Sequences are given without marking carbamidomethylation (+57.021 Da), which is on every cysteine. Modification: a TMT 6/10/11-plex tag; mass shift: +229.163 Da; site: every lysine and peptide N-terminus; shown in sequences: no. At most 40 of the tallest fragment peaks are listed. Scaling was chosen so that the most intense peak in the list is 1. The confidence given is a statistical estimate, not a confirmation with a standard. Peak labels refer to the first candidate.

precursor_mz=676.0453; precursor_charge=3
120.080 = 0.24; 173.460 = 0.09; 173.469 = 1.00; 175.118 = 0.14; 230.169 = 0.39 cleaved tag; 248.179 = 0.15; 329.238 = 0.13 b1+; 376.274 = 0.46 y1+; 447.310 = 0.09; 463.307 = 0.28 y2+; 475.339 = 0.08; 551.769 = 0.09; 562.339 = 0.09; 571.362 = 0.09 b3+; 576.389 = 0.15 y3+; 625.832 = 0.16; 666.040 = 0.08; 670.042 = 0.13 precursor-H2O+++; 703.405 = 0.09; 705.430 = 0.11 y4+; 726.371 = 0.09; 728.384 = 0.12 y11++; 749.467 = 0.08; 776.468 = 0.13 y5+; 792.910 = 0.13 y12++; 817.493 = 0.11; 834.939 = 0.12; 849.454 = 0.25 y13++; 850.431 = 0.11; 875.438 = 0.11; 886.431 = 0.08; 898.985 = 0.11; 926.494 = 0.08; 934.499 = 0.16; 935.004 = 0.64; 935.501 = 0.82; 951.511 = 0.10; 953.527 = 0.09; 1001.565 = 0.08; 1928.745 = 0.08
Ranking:
#1 VLEMLQGVEAELSK with a sodium ion in place of a proton (+21.982 Da) (unlocalised): fairly confident
Protein match: ABC1 atypical kinase-like domain-containing protein (CTHT_0067700, G0SGV4); Neutral mass: 2025.114 Da

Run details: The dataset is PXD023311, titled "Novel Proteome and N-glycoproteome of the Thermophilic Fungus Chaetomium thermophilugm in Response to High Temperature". Sample: Thermochaetoides thermophila. Conditions of this sample: strain: CGMCC 3.17990; material: mycelium; medium: CCM medium; time: 3 days growth; temperature: 30, 50 and 55 °C mixed in one TMT set; fraction: 6. Digest: trypsin. Acquired on Q Exactive Plus with HCD.